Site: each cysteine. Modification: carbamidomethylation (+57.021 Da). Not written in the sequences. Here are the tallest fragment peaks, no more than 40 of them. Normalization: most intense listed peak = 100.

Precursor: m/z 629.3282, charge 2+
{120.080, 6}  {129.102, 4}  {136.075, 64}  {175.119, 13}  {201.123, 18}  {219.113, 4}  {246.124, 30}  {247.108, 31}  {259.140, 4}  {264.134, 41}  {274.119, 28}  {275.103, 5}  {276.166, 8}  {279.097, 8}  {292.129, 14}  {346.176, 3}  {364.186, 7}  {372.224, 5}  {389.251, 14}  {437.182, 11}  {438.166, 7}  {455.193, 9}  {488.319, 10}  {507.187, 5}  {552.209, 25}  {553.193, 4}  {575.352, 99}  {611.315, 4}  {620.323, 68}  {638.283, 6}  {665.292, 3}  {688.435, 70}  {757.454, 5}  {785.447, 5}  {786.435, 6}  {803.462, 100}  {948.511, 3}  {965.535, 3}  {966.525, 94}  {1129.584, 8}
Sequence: QYYN[Deamidated]ISVLTR
Match probability: 99%
Formula: C57H88N14O18; Mass error: +1.4 ppm; Matched intensity: 87%; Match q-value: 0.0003; Observed mass: 1256.642 Da; Residues whose order the peaks leave open: none
Explained peaks: 175.119 [y1]; 276.166 [y2]; 389.251 [y3]; 488.319 [y4]; 575.352 [y5]; 688.435 [y6]; 803.462 [y7]; 966.525 [y8]; 1129.584 [y9]; 292.129 [b2]; 455.193 [b3]; 259.140 [y2-17]; 372.224 [y3-17]; 785.447 [y7-18]; 786.435 [y7-17]; 948.511 [y8-18]; 274.119 [b2-18]; 275.103 [b2-17]; 437.182 [b3-18]; 438.166 [b3-17]; 552.209 [b4-18]; 553.193 [b4-17]; 665.292 [b5-18]; 264.134 [a2]; 620.323 [precursor-18^2]; 201.123 [internal IS]; 279.097 [internal YN[Deamidated]]; 136.075 [Y immonium]

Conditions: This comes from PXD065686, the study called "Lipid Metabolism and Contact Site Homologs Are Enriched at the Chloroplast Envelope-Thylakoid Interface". The sample analysed here came from Lathyrus oleraceus. Experimental condition: material: chloroplast membrane fraction; extract: sucrose gradient membrane fraction, in-gel tryptic digest. The proteins had been digested by trypsin. These spectra were measured on Orbitrap Eclipse.